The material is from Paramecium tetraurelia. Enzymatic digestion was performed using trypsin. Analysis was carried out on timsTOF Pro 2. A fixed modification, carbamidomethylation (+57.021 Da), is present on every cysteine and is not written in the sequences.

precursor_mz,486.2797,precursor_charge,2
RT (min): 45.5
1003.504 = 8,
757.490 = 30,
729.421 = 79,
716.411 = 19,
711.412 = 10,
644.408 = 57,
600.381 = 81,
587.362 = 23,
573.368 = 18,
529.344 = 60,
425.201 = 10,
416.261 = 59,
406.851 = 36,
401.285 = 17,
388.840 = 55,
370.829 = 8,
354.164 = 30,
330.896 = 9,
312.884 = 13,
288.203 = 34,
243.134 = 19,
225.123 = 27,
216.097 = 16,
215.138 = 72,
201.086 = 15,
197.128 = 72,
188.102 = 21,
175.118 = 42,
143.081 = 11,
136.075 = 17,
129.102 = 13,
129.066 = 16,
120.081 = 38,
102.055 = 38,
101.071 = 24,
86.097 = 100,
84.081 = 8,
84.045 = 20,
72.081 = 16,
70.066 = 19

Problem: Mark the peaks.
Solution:
mz,ion
175.118,y1 +R
288.203,y2 +I
416.261,y3 +Q
529.344,y4 +L
600.381,y5 +A
729.421,y6 +E
243.134,b2 +EL
711.412,y6-H2O
225.123,b2-H2O
354.164,b3-H2O
425.201,b4-H2O
102.055,a1
215.138,a2
201.086,internal-EA
84.045,imm(E-H2O)
86.097,imm(L/I)
101.071,imm(Q)

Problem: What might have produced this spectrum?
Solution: ELEALQIR
Confidence in the match: 0.98